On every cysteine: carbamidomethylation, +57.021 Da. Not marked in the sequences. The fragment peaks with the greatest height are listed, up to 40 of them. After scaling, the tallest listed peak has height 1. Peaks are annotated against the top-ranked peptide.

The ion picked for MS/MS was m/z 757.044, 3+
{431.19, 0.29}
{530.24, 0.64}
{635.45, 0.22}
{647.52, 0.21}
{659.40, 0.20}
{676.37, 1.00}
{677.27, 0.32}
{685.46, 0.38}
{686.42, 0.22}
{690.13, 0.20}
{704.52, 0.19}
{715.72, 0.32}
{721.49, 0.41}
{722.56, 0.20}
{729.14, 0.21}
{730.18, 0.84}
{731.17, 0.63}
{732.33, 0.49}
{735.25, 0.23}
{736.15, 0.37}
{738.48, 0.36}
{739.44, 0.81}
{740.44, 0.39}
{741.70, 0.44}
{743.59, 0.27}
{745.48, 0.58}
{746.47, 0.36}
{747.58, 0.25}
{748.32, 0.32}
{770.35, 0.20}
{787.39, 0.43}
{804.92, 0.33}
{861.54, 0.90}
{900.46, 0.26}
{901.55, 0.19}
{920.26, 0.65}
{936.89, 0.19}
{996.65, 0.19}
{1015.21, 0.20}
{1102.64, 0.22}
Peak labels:
m/z 431.19: y3
m/z 530.24: y4
m/z 676.37: b12-18^2 or b6
m/z 685.46: b12^2
m/z 735.25: a7
m/z 741.70: b13^2
m/z 770.35: b14^2 or y7-17
m/z 787.39: y7
m/z 804.92: b15-18^2
m/z 861.54: b16-18^2
m/z 900.46: y8
m/z 901.55: y8 isotope
m/z 920.26: b17^2
m/z 996.65: y18^2
Candidate sequences: {"NYANNVSEYNTVIGSLVQQR": 0.90}
PTMs: none
Chemical formula: C97H153N29O34
Monoisotopic mass: 2268.1135 Da
Matched intensity: 41%
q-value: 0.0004
Stretches of unproven order: N1-Y2, A3-V12, G14-L16, Q18-R20

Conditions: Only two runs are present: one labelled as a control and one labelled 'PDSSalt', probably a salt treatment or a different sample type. Proteins were cut into peptides with trypsin. Peptide fragmentation: CID. Fragment m/z values are accurate only to about 0.5.